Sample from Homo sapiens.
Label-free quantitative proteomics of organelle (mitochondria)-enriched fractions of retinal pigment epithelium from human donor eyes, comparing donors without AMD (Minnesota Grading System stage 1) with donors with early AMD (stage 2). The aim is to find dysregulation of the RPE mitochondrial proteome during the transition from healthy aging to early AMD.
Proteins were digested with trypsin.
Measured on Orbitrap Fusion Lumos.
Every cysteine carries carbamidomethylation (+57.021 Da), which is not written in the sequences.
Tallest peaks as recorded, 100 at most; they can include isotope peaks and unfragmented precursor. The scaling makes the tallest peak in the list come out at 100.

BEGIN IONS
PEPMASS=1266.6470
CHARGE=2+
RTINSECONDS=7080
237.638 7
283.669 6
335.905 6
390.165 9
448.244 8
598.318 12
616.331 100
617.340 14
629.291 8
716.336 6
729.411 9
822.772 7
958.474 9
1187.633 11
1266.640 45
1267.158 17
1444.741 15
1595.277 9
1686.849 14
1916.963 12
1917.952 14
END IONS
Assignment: AKPYEGSILEVDCDILIPAATEK (highly likely)
PTMs: only the fixed ones; Formula: C112H182N26O38S; Calculated mass: 2531.2829 Da; Explained intensity: 69%; Bonds covered: 6 of 22; Organism: Homo sapiens; Neutral mass: 2531.279 Da
Ion assignments:
PYE internal	390.165
y4	448.244
y6-H2O	598.318
y6	616.331
y6 13C	617.340
b6-NH3	629.291
b7-NH3	716.336
y7	729.411
b11	1187.633
y13	1444.741
y15	1686.849
b17	1916.963
b17 13C	1917.952